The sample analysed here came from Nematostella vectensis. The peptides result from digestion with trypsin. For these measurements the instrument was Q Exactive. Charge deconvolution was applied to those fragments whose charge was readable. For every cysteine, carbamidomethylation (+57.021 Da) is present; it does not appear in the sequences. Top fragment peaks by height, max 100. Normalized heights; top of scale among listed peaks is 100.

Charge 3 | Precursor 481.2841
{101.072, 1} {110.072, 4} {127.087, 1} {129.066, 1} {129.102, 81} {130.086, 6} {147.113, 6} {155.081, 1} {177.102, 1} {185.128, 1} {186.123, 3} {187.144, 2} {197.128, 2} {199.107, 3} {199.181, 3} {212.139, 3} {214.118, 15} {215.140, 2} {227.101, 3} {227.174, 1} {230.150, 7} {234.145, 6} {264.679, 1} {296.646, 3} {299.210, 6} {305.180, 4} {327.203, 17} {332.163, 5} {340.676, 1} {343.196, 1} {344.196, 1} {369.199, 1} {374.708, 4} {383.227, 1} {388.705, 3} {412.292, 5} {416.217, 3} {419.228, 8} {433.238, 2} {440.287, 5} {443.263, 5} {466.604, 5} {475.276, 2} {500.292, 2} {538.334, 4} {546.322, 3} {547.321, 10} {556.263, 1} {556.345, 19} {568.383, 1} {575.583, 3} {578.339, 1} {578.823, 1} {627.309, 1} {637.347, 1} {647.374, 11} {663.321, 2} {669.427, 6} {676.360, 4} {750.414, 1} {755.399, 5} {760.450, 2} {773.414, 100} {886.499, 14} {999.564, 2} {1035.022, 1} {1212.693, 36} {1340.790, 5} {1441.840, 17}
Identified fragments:
* 147.113 = y1
* 234.145 = y2
* 419.228 = y4
* 547.321 = y5
* 676.360 = y6
* 773.414 = y7
* 886.499 = y8
* 500.292 = y9²⁺
* 578.339 = y11²⁺
* 1212.693 = y12
* 1340.790 = y13
* 230.150 = b2
* 344.196 = b4
* 443.263 = b5
* 556.345 = b6
* 669.427 = b7
* 129.102 = y1-H2O
* 130.086 = y1-NH3
* 755.399 = y7-H2O
* 212.139 = b2-H2O
* 538.334 = b6-H2O
* 475.276 = parent-H2O³⁺
* 1441.840 = parent
* 186.123 = internal KG
* 199.107 = internal PE-CO
* 199.181 = internal LL-CO
* 214.118 = internal GGV
* 227.101 = internal PE
* 227.174 = internal LL
* 327.203 = internal GGVL
* 627.309 = internal PEKGQS
* 101.072 = imm(Q)
Assignment: TKGGVLLPEKGQSK
Reliability: 0.99
Formula: C63H112N18O20
Mass error: +0.3 ppm
Intensity explained: 80%
Backbone bonds with an ion: 12 of 13
Precursor neutral mass: 1440.830 Da
Stretches of unproven order: G11-Q12